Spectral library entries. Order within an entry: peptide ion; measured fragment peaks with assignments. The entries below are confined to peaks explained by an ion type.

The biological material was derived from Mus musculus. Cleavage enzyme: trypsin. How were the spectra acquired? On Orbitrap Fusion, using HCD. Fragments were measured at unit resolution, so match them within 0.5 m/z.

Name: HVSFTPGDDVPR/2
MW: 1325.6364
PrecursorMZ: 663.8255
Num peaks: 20
157.04 6 y1-H2O
175.10 12 y1
209.11 69 a2
237.12 65 b2
272.18 21 y2
324.17 5 b3
371.24 18 y3
486.27 12 y4
528.23 5 b10^2
554.31 6 b5-H2O
655.00 41 parent-H2O^2
755.44 32 y7
756.56 10 y7 M+1
856.42 12 y8
857.39 6 y8 M+1
1003.57 12 y9
1090.55 100 y10
1091.57 57 y10 M+1
1189.58 14 y11
1190.57 12 y11 M+1
Estimated confidence: 0.99